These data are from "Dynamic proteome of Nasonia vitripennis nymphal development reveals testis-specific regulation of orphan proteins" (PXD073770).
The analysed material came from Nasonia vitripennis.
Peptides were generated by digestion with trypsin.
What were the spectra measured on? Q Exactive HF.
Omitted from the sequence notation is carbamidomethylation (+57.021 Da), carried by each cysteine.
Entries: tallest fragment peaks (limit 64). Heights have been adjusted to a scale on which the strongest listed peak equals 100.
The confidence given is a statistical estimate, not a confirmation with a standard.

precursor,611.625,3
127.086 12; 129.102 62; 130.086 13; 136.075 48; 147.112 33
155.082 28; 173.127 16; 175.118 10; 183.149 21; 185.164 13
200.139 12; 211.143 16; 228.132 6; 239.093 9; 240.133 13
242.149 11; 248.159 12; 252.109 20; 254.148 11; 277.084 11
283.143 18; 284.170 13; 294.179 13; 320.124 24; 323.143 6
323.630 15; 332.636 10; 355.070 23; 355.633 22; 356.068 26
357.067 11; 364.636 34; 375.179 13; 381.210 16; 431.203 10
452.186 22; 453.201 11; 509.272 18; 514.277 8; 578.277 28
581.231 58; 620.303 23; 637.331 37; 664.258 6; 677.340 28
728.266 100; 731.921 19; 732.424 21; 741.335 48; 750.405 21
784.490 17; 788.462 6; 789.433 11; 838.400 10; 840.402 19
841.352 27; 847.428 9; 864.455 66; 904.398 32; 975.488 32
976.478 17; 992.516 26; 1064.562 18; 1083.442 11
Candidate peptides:
1) HNAEEM[+15.9949]IQNIQQSFK, 99%
PTMs: oxidation on M6
Elemental formula: C77H121N23O27S
Calculated monoisotopic mass: 1831.8523 Da
Species: Nasonia vitripennis
Measured neutral mass: 1831.853 Da
What each peak is: [(728.266, "b6"), (864.455, "y7"), (129.102, "y1-18"), (581.231, "b5"), (637.331, "y5"), (364.636, "b6^2"), (147.112, "y1"), (975.488, "y8-17"), (841.352, "b7"), (992.516, "y8"), (620.303, "y5-17"), (452.186, "b4"), (355.633, "b6-18^2"), (750.405, "y6"), (252.109, "b2"), (509.272, "y4"), (381.210, "y3"), (294.179, "y2"), (130.086, "y1-17"), (200.139, "internal-NI-28"), (242.149, "internal-IQ"), (1083.442, "b9"), (277.084, "internal-EM[+15.9949]"), (847.428, "y7-17"), (228.132, "internal-NI"), (323.143, "b3")]
Likely also present: GDFYYFM[+15.9949]HK (2+, m/z 612.26): y2 284.170, b3 320.124, y3 431.203, y4 578.277, y5 741.335, y6 904.398